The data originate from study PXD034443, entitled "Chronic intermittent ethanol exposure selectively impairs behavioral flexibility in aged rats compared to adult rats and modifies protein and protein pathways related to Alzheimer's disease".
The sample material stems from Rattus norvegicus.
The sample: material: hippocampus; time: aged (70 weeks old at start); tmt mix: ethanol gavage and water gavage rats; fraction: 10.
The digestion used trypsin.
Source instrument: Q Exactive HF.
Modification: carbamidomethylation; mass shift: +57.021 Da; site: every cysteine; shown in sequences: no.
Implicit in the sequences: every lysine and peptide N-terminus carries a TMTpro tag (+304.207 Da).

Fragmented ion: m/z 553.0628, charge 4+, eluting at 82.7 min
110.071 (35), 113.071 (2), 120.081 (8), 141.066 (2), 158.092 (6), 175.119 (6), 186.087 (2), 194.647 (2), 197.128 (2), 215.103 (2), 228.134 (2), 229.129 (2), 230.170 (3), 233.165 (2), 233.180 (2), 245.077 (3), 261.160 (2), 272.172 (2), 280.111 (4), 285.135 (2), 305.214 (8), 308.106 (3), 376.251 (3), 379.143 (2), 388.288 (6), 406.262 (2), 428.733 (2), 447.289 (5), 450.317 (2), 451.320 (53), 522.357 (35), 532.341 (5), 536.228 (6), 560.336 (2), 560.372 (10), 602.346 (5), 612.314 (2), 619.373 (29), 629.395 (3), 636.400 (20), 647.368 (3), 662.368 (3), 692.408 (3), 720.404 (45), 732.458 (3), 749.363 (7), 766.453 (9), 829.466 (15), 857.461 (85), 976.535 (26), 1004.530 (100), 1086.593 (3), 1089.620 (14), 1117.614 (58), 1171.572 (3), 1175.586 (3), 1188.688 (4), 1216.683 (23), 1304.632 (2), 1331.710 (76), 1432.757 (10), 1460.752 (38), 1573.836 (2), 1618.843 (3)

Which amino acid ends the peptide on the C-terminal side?
K = lysine.

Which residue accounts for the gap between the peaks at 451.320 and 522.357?
Difference 71.037, in line with alanine (A) (residue mass 71.037).

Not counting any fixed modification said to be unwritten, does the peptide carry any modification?
No modifications to list.

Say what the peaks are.
451.320,y1 +K
522.357,y2 +A
636.400,y3 +N
376.251,b1 +A
447.289,b2 +A
560.372,b3 +L
720.404,b4 +C
857.461,b5 +H
1004.530,b6 +F
1117.614,b7 +I
1216.683,b8 +V
1331.710,b9 +D
1460.752,b10 +E
1573.836,b11 +L
619.373,y3-17
732.458,y4-17
976.535,y6-17
1188.688,y8-17
692.408,a4
829.466,a5
1089.620,a7
1432.757,a10
158.092,int NA-28
186.087,int NA
215.103,int VD
228.134,int LN
233.165,int FI-28
245.077,int DE
261.160,int FI
285.135,int HF
110.071,immonium H
120.081,immonium F
305.214,cleaved tag

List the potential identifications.
AALCHFIVDELNAK
Confidence: 0.99

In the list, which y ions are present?
y1, y2 and y3.

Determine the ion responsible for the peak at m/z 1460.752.
m/z 1460.752 is labelled b10, which refers to the first 10 residues (AALCHFIVDE), charge 1+.